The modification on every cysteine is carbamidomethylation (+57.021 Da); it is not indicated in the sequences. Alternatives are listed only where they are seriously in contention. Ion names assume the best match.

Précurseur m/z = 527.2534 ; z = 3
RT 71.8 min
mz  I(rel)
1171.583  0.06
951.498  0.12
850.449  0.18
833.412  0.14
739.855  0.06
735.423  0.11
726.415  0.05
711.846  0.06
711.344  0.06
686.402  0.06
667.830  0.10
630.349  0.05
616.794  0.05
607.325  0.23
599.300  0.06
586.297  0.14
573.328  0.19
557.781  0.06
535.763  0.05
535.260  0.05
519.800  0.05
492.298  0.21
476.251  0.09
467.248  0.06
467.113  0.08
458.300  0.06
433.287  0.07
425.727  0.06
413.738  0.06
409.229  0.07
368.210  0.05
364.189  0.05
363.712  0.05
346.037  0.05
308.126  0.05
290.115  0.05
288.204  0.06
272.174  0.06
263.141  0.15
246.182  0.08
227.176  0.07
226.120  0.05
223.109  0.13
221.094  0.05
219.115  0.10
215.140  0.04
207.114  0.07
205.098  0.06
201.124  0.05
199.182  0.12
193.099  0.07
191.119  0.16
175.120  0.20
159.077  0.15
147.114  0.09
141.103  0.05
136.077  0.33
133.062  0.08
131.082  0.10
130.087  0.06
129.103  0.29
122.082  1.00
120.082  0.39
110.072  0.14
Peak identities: 175.12 -> y1 +R, 492.30 -> y4 +GLF, 607.33 -> y5 +D, 735.42 -> y6 +K, 368.21 -> y6^2, 850.45 -> y7 +N(deam), 425.73 -> y7^2, 951.50 -> y8 +T, 476.25 -> y8^2, 557.78 -> y9^2 +Y, 1171.58 -> y10 +G, 586.30 -> y10^2, 667.83 -> y11^2 +Y, 711.34 -> y12^2 +S, 739.86 -> y13^2 +G, 159.08 -> b2 +TG, 833.41 -> y7-NH3, 467.25 -> y8-H2O^2, 131.08 -> a2, 193.10 -> internal YG-CO, 221.09 -> internal YG, 290.12 -> internal GSY-H2O, 308.13 -> internal GSY, 120.08 -> immonium F, 136.08 -> immonium Y, 711.85 -> y12^2 iso1
First choice: TGSYGYTN(deam)KDGLFR, 99%
Modified residues: deamidation on N8; Theoretical neutral mass: 1578.7314 Da; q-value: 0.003; Protein match: Cuticular protein, putative (8052931, B7PKF3); Residues: 143-156; Residues the ladder does not order: G11-F13

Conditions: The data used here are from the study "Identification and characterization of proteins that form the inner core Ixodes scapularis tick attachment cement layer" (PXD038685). The study's record names Ixodes scapularis and Oryctolagus cuniculus. The study identifies proteins forming the inner core layer of Ixodes scapularis attachment cement, aiming to find targets whose disruption would prevent tick feeding. Cement was isolated by laser-capture microdissection from cryosections of rabbit skin biopsies at sites where adult female ticks had been attached for 6 h or 24 h, and proteins were identified by LC-MS/MS, with unfed tick mouthparts used for comparison. Sample details: extract: urea protein extract, trypsin digest. Digestion: trypsin. Spectrometer: Q Exactive HF.